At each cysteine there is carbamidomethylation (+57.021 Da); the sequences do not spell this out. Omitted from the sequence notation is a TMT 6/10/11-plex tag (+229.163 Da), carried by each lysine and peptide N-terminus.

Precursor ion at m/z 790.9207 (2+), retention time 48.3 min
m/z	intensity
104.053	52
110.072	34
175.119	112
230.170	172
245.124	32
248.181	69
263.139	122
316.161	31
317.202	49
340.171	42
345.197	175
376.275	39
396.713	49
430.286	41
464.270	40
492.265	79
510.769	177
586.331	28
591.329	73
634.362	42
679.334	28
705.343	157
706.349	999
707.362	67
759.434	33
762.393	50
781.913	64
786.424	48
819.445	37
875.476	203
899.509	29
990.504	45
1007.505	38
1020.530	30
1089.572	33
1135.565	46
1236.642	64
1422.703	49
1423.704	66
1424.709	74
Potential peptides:
- DFVDLGMQIASR	firm
Calculated monoisotopic mass: 1579.8231 Da; Precursor mass error: +2.4 ppm; Share of listed intensity explained: 39%; Backbone bonds with an ion: 8 of 11; Order not fixed by the main ion series: G6-M7, I9-S11
Ion assignments: imm. M (104.053) | y1 (175.119) | tag ion (230.170) | y2-NH3 (245.124) | y3-NH3 (316.161) | a1 (317.202) | b1 (345.197) | a2 (464.270) | b2 (492.265) | b3 (591.329) | y7 (762.393) | parent-H2O²⁺ (781.913) | b5 (819.445) | y8 (875.476) | y9 (990.504) | b7 (1007.505) | y10 (1089.572) | b8 (1135.565) | y11 (1236.642)

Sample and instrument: The sample was sourced from Oceanidesulfovibrio marinus. The digesting enzyme was trypsin. Precursors were fragmented using HCD; instrument: Q Exactive Plus.